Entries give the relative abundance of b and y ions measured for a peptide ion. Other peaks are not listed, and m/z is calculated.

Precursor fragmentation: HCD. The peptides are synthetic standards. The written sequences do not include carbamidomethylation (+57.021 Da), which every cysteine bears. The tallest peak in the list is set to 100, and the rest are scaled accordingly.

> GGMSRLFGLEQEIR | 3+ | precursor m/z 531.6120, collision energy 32
115.050(4) [b2]
175.119(23) [y1]
245.116(1) [b5++]
246.091(1) [b3]
273.156(2) [y4++]
288.203(33) [y2]
301.658(1) [b6++]
333.123(1) [b4]
337.677(1) [y5++]
394.219(2) [y6++]
403.703(2) [b8++]
417.246(22) [y3]
422.730(1) [y7++]
460.245(1) [b9++]
489.224(12) [b5]
496.264(1) [y8++]
524.766(1) [b10++]
545.304(61) [y4]
602.308(11) [b6]
630.857(5) [y10++]
653.316(1) [b12++]
674.347(100) [y5]
739.893(23) [y12++]
749.376(14) [b7]
768.404(1) [y13++]
787.431(7) [y6]
806.398(42) [b8]
844.452(23) [y7]
919.482(18) [b9]
991.521(3) [y8]
1048.524(5) [b10]
1305.626(1) [b12]

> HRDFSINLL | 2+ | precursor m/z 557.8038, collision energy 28
132.102(2) [y1]
245.186(9) [y2]
294.167(1) [b2]
322.151(3) [b5++]
359.229(1) [y3]
378.693(6) [b6++]
409.194(1) [b3]
435.714(100) [b7++]
492.257(30) [b8++]
556.263(2) [b4]
643.295(5) [b5]
756.379(16) [b6]
870.422(39) [b7]
977.541(1) [y8]
983.506(4) [b8]

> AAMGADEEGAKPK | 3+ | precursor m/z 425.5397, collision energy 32
143.081(61) [b2]
147.113(26) [y1]
244.166(63) [y2]
372.261(17) [y3]
379.706(13) [y7++]
437.219(37) [y8++]
472.738(28) [y9++]
500.319(61) [y5]
501.249(100) [y10++]
566.769(37) [y11++]
629.362(60) [y6]
758.404(32) [y7]
873.431(44) [y8]
944.468(18) [y9]
1001.490(59) [y10]